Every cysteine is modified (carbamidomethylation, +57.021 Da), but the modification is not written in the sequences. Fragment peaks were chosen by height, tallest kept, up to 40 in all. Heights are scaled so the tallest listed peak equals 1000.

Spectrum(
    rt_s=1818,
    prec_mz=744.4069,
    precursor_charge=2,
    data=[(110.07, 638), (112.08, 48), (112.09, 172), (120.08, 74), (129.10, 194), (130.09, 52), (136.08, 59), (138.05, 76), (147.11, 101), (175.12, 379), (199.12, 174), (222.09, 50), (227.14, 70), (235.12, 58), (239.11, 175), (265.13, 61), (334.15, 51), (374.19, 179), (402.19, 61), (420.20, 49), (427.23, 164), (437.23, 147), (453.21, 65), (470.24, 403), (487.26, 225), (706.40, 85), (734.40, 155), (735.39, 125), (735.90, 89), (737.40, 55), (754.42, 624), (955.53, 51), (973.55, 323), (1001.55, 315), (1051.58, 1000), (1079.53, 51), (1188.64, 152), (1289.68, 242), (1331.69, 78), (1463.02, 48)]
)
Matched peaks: {"y1 +R": 175.12, "y5": 487.26, "y8 +PGI": 754.42, "y11 +PTV": 1051.58, "y12 +H": 1188.64, "y13 +T": 1289.68, "b1 +(+42.01)-R": 199.12, "b3 +TH": 437.23, "b6 +PTV": 734.40, "b9 +PGI": 1001.55, "y5-NH3": 470.24, "y8-NH3": 737.40, "b3-NH3": 420.20, "a6": 706.40, "a9": 973.55, "p-NH3^2+": 735.90, "int HP": 235.12, "int TH": 239.11, "immonium H": 110.07, "immonium R-NH3": 112.09}
Call: (+42.01)-RTHPTVPGIPGGTR
Assignment confidence: low, 40%
Next best: none
Precursor neutral mass: 1486.799 Da

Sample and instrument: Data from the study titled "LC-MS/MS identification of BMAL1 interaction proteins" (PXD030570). Species: Homo sapiens. Pull-down proteins separated by gel; bands excised and in-gel digested; nanoLC (Easy nLC 1000) coupled to Q Exactive, data-dependent acquisition, MS1 resolution 70,000, m/z 300–1600. The protease here was trypsin. MS/MS on Q Exactive, fragmentation by HCD.